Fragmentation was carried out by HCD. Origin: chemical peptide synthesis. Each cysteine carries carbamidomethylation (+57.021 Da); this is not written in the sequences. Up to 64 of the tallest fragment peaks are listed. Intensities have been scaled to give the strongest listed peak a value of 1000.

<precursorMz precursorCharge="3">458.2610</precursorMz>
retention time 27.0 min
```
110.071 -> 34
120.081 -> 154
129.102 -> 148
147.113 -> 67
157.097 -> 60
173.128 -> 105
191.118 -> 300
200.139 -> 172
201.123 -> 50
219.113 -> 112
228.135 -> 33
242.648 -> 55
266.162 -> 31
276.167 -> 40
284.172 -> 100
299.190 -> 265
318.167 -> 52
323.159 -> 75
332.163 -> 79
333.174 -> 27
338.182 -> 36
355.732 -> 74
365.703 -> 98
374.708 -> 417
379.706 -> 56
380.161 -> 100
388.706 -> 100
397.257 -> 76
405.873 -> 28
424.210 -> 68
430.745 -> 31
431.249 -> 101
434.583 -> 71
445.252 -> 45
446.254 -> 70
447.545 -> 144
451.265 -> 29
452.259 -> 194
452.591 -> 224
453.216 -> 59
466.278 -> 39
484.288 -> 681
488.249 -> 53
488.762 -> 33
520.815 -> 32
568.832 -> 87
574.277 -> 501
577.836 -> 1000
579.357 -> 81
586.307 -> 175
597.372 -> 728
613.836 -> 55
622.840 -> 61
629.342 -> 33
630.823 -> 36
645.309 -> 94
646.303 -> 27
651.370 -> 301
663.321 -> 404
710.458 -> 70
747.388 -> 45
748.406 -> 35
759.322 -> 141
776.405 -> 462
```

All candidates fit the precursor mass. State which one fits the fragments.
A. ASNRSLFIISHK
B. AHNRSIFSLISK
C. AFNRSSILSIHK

Option C. Series b and y, matched ions: 12 for A, 3 for B and 20 for C.

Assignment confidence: secure
Annotation:
| m/z | ion |
|---|---|
| 110.07 | Imm-H |
| 120.08 | Imm-F |
| 129.10 | y1-H2O+ |
| 147.11 | y1+ |
| 173.13 | SI-CO internal |
| 191.12 | a2+ |
| 201.12 | SI internal |
| 219.11 | b2+ |
| 242.65 | y4++ |
| 266.16 | y2-H2O+ |
| 284.17 | y2+ |
| 299.19 | y5++ |
| 323.16 | b6-H2O++ |
| 332.16 | b6++ |
| 338.18 | SIH internal |
| 355.73 | y6++ |
| 388.71 | b7++ |
| 397.26 | y3+ |
| 434.58 | y11+++ |
| 445.25 | b8++ |
| 451.27 | LSIH internal |
| 452.26 | prec-H2O+++ |
| 452.59 | prec-NH3+++ |
| 466.28 | y4-H2O+ |
| 484.29 | y4+ |
| 488.76 | b9++ |
| 520.82 | y9++ |
| 568.83 | y10-H2O++ |
| 577.84 | y10++ |
| 579.36 | y5-H2O+ |
| 597.37 | y5+ |
| 613.84 | b11++ |
| 645.31 | b6-H2O+ |
| 651.37 | y11++ |
| 663.32 | b6+ |
| 710.46 | y6+ |
| 748.41 | a7+ |
| 776.41 | b7+ |